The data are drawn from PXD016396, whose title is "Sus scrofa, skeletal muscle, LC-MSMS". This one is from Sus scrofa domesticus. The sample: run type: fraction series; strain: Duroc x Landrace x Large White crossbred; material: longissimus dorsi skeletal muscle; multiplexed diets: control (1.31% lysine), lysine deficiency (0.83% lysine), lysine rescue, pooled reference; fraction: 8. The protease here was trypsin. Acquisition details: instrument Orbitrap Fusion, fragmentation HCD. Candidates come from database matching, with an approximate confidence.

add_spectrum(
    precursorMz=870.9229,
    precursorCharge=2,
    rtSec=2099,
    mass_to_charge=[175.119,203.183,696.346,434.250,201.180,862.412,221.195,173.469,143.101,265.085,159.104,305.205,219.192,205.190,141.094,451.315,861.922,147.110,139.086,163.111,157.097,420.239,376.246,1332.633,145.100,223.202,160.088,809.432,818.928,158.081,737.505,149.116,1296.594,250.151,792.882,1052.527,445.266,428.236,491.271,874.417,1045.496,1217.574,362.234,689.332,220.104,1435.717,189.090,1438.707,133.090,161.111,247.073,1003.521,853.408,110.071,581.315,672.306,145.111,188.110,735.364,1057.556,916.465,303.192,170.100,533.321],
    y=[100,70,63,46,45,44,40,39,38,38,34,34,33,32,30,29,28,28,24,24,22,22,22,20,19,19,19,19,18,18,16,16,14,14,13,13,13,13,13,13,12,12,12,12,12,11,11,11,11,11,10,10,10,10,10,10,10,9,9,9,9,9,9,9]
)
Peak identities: {"175.119": "y1", "428.236": "y3-NH3", "434.250": "b1", "445.266": "y3", "581.315": "b2", "672.306": "y5-NH3", "689.332": "y5", "696.346": "b3", "809.432": "b4", "861.922": "precursor-H2O²⁺", "862.412": "precursor-NH3²⁺", "1045.496": "y9", "1052.527": "b7", "1296.594": "b9"}
Best hit: [+304.2054]-EFDIAGDEDNRR 99%
PTMs: an iTRAQ 8-plex tag on the N-terminus
Molecular formula: C65[13C]7H113N22[15N]O27
Monoisotopic mass: 1739.8381 Da
Error: -4.0 ppm
Bonds covered: 7 of 11
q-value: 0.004
Observed mass: 1739.831 Da
Order taken from the database: A5-D7, E8-D9, N10-R11